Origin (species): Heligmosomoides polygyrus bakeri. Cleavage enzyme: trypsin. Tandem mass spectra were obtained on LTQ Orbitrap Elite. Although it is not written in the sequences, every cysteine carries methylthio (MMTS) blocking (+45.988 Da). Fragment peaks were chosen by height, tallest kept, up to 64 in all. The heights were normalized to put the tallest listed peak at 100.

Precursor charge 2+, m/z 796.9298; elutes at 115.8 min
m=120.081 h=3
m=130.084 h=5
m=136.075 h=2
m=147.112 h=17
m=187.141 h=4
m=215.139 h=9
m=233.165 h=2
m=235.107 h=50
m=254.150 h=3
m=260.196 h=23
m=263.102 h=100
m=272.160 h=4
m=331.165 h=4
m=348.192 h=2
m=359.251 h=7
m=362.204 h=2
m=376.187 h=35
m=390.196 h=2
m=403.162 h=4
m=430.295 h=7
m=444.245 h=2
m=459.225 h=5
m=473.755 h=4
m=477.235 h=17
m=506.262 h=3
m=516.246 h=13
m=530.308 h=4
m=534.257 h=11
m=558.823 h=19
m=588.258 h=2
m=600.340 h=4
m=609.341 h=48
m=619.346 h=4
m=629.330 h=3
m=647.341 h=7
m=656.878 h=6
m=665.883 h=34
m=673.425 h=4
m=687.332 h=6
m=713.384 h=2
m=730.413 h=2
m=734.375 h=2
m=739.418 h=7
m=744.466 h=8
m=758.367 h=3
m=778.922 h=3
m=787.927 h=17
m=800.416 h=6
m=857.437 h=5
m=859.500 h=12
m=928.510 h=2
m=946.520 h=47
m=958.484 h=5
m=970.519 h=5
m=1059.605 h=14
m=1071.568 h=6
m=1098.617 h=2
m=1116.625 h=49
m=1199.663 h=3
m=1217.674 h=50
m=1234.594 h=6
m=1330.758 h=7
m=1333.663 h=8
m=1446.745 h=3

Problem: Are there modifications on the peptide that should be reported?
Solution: No reportable modification.

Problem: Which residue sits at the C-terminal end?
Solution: K = lysine.

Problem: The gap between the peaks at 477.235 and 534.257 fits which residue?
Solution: Measured gap 57.022 versus residue mass 57.021: a match to glycine (G).

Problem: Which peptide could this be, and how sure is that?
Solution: DFLTGLSDADKAVLK - firm, 99%

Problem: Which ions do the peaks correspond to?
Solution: {"y1+": 147.112, "y2+": 260.196, "y6+": 673.425, "y7+": 744.466, "y9+": 946.520, "y10+": 1059.605, "y10++": 530.308, "y11+": 1116.625, "y11++": 558.823, "y12+": 1217.674, "y12++": 609.341, "y13+": 1330.758, "y13++": 665.883, "y14++": 739.418, "b2+": 263.102, "b3+": 376.187, "b4+": 477.235, "b5+": 534.257, "b6+": 647.341, "b7+": 734.375, "b12+": 1234.594, "b13+": 1333.663, "b14+": 1446.745, "y1-NH3+": 130.084, "y9-H2O+": 928.510, "y11-H2O+": 1098.617, "y12-H2O+": 1199.663, "y12-H2O++": 600.340, "y13-H2O++": 656.878, "y14-H2O++": 730.413, "b4-H2O+": 459.225, "b5-H2O+": 516.246, "b6-H2O+": 629.330, "a2+": 235.107, "a3+": 348.192, "a5+": 506.262, "a6+": 619.346, "precursor-H2O++": 787.927, "int(LT)": 215.139, "int(LTG-H2O)": 254.150, "int(LTG)": 272.160, "F immonium": 120.081}

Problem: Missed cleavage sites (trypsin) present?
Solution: 1, after K11.